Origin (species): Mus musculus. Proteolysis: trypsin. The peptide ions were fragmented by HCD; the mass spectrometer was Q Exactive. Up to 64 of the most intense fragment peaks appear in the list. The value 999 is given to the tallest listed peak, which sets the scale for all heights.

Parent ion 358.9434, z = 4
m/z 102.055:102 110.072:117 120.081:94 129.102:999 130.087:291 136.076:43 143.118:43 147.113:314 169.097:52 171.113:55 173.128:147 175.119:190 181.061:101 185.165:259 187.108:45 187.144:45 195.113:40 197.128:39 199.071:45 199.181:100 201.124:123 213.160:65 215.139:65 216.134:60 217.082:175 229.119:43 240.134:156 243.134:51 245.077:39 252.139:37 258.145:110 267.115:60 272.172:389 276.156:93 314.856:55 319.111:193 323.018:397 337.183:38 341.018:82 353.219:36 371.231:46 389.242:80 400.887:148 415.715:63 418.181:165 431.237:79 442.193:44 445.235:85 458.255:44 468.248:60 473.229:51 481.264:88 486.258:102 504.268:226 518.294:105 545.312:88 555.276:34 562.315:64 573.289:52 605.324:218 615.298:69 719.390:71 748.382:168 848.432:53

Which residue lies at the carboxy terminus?
Lysine, i.e. K.

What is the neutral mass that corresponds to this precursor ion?
1431.744 Da, calculated as (m/z − 1.00728) × 4.

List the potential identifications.
1) VDEKLESKDIEK	0.99

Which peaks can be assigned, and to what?
E immonium	102.06
y1-H2O	129.10
y1-NH3	130.09
y1	147.11
a2	187.11
y2-H2O	258.15
y2	276.16
y3-H2O	371.23
y3	389.24
y7-H2O^2	415.72
y11^3	445.24
y8^2	481.26
y4-H2O	486.26
y4	504.27
y9^2	545.31
y6	719.39
y7	848.43

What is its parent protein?
Ribosome quality control complex subunit NEMF (Nemf, Q8CCP0), residues 213 to 224.

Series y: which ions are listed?
y1, y2, y3, y4, y6, y7, y8, y9 and y11.